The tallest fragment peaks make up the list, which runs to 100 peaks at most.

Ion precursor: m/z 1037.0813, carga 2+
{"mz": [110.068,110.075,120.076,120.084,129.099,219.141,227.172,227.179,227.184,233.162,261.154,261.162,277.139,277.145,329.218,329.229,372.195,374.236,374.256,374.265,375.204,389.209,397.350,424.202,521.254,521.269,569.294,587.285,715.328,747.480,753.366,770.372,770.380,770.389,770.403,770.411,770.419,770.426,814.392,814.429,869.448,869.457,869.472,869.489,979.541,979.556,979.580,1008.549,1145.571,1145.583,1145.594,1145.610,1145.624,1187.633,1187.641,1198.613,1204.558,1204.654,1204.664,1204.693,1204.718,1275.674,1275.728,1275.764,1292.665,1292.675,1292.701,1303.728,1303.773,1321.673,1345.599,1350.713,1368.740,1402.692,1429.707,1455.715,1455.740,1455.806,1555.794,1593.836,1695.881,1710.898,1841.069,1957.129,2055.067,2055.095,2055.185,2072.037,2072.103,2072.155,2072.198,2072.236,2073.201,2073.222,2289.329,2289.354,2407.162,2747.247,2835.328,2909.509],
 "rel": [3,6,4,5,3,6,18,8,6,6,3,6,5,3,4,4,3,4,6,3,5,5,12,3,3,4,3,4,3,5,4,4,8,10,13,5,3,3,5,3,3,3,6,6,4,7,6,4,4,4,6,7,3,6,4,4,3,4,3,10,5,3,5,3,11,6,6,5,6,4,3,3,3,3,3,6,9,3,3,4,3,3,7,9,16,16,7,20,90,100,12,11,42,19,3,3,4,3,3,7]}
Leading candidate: ILFVQYFHRVPFHRVD - fairly confident, 90%
PTMs: none
Chemical formula: C101H145N27O21
Precursor mass error: +17.9 ppm
Share of listed intensity explained: 14%
Cleavages seen: 6 of 15
From protein: Galectin-9 (LGALS9, O00182)
Interpreted peaks:
110.068,immonium H
227.172,b(2)
372.195,y(3)-NH3
374.236,b(3)
389.209,y(3)
753.366,y(6)-NH3
770.389,y(6)
869.457,y(7)
1008.549,y(8)-NH3
1145.594,y(9)-NH3
1187.633,b(9)-NH3
1204.664,b(9)
1275.728,a(10)
1292.665,y(10)-NH3
1303.728,b(10)
1455.740,y(11)-NH3
1841.069,b(14)

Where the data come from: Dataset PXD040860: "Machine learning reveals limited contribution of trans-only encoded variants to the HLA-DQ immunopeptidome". organism=Homo sapiens. Protease: none. Data acquired on TripleTOF 5600.